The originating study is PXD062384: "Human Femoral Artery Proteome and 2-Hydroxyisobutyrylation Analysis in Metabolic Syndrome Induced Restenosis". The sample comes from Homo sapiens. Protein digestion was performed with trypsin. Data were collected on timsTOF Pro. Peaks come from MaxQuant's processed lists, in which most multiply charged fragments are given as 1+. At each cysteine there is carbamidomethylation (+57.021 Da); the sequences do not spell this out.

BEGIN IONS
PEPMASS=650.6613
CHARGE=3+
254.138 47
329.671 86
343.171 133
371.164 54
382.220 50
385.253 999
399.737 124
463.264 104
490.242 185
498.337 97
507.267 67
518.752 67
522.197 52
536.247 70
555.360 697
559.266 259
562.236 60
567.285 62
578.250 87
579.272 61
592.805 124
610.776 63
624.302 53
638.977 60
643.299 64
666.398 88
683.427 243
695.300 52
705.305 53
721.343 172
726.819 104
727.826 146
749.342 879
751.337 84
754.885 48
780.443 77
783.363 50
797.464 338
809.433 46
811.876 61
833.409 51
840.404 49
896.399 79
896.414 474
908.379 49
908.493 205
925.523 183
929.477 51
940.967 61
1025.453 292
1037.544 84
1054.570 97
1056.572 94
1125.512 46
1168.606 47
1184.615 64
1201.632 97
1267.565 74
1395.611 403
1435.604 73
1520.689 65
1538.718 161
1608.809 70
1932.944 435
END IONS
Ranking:
  RDAFCVFEQNQGLPLR [almost certain, 99%]
Modified residues: only the fixed ones
Molecular formula: C85H132N26O25S
Cleavages seen: 10 of 15
Protein match: Amine oxidase [copper-containing] 3 (AOC3, Q16853)
Taxon: Homo sapiens
Specificity: one end was not made by the enzyme
Order taken from the database: R1-A3, C5-V6, P14-R16
Peaks accounted for:
343.171 b3
385.253 y3
463.264 y8²⁺
490.242 b4
498.337 y4
555.360 y5
592.805 y10-NH3²⁺
666.398 y6-NH3
683.427 y6
721.343 a6
726.819 b12²⁺
749.342 b6
780.443 y7-NH3
783.363 b13²⁺
797.464 y7
896.414 b7
908.493 y8-NH3
925.523 y8
1025.453 b8
1037.544 y9-NH3
1054.570 y9
1184.615 y10-NH3
1201.632 y10
1267.565 b10
1395.611 b11
1435.604 b12-NH3